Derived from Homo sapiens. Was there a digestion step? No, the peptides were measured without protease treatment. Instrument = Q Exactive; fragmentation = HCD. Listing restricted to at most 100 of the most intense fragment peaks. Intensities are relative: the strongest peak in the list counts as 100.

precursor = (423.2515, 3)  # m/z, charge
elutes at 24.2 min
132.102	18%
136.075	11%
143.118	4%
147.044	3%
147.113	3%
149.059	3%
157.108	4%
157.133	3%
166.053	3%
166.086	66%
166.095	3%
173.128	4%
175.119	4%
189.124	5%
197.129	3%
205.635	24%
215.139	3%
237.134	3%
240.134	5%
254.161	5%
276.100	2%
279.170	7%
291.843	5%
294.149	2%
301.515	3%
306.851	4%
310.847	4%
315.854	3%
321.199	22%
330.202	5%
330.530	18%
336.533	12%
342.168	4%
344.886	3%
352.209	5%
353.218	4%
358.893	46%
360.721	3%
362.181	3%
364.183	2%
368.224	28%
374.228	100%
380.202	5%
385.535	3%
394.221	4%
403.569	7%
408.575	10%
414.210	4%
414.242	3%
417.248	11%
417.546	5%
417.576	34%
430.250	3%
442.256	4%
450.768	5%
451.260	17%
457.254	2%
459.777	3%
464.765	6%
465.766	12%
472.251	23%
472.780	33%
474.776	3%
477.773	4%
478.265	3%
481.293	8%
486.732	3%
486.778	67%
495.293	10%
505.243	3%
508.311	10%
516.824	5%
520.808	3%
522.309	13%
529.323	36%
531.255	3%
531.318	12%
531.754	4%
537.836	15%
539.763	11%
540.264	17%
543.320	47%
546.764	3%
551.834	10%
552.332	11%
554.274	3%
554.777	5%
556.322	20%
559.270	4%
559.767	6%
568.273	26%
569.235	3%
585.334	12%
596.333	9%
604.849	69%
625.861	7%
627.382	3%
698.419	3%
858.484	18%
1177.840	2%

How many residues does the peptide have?
11 residues in total.

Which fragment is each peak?
mz,ion
166.086,y1
279.170,y2
451.260,y4
858.484,y8
556.322,y10 2+
254.161,b2
205.635,b3 2+
360.721,b6 2+
459.777,b8 2+
495.293,b9 2+
551.834,b10 2+
237.134,b2-NH3
352.209,b6-NH3 2+
450.768,b8-H2O 2+
486.778,b9-NH3 2+
543.320,b10-NH3 2+
417.248,p-H2O 3+
417.576,p-NH3 3+
552.332,b10 2+ M+1

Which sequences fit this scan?
RPRPGRPTALF [99%]

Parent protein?
SH2 domain-containing protein 3A (SH2D3A, Q9BRG2), residues 68 to 78.